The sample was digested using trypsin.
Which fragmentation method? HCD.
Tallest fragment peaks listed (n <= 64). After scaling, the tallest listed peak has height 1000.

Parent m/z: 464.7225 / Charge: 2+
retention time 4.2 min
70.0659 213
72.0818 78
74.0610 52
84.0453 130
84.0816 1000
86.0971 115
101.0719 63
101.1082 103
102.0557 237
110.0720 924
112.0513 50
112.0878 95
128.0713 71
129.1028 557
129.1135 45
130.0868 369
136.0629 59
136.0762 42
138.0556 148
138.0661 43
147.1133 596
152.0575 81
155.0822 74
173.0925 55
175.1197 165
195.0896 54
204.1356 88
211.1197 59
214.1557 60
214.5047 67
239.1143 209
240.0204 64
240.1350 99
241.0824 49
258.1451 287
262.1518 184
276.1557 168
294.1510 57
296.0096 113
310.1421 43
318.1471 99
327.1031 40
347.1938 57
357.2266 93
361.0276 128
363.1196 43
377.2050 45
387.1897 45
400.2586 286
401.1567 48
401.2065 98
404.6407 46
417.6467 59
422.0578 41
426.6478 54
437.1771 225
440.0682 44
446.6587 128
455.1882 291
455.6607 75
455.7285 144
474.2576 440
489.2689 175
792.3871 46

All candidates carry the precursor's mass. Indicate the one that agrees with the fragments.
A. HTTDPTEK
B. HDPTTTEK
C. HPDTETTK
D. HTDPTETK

Selected: A, HTTDPTEK.

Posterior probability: 0.99
What each peak is: Imm-P 70.0659, Imm-T 74.0610, Imm-E-H2O 84.0453, Imm-K-NH3 84.0816, Imm-K 101.1082, Imm-E 102.0557, Imm-H 110.0720, y1-H2O 129.1028, y1-NH3 130.0868, y1 147.1133, a2 211.1197, b2 239.1143, y2-H2O 258.1451, y2 276.1557, b6-H2O^2 318.1471, y3 377.2050, y7-H2O^2 387.1897, b4-H2O 437.1771, b4 455.1882, y4 474.2576